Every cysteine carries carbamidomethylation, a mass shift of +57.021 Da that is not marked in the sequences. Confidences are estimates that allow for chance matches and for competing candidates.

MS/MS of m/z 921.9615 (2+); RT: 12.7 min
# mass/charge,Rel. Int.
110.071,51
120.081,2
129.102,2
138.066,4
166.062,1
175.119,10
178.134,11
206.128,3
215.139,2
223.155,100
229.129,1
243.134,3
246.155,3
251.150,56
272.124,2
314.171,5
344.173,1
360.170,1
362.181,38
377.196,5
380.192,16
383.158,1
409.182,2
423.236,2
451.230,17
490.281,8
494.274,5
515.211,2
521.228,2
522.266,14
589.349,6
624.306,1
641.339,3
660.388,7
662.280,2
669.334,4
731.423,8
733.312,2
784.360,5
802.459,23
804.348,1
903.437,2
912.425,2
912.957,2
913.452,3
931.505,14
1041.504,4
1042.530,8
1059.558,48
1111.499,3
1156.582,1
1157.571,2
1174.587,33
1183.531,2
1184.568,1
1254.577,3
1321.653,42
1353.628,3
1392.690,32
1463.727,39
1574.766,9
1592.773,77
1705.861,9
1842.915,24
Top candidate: HIEAAFDQEAAAVLMAR
Confidence: 0.99
PTMs: none
Elemental formula: C80H127N23O25S
Monoisotopic mass: 1841.9094 Da
Explained intensity: 93%
Cleavages seen: 16 of 16
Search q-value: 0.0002
Neutral mass: 1841.908 Da
Labelled peaks:
| m/z | ion |
|---|---|
| 110.071 | immonium H |
| 120.081 | immonium F |
| 175.119 | y_1 |
| 215.139 | int(IE-CO) |
| 223.155 | a_2 |
| 229.129 | y_2-NH3 |
| 243.134 | int(IE) |
| 246.155 | y_2 |
| 251.150 | b_2 |
| 272.124 | int(EAA) |
| 314.171 | int(IEA) |
| 360.170 | y_3-NH3 |
| 362.181 | b_3-H2O |
| 377.196 | y_3 |
| 380.192 | b_3 |
| 423.236 | a_4 |
| 451.230 | b_4 |
| 490.281 | y_4 |
| 494.274 | a_5 |
| 522.266 | b_5 |
| 589.349 | y_5 |
| 641.339 | a_6 |
| 660.388 | y_6 |
| 669.334 | b_6 |
| 731.423 | y_7 |
| 784.360 | b_7 |
| 802.459 | y_8 |
| 912.425 | b_8 |
| 912.957 | precursor-H2O++ |
| 913.452 | precursor-NH3++ |
| 931.505 | y_9 |
| 1042.530 | y_10-NH3 |
| 1059.558 | y_10 |
| 1156.582 | y_11-H2O |
| 1174.587 | y_11 |
| 1183.531 | b_11 |
| 1254.577 | b_12 |
| 1321.653 | y_12 |
| 1392.690 | y_13 |
| 1463.727 | y_14 |
| 1574.766 | y_15-H2O |
| 1592.773 | y_15 |
| 1705.861 | y_16 |
| 1842.915 | precursor |

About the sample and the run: Experimental condition: material: cells. Digestion was done with trypsin. Instrument of acquisition: Orbitrap Fusion Lumos.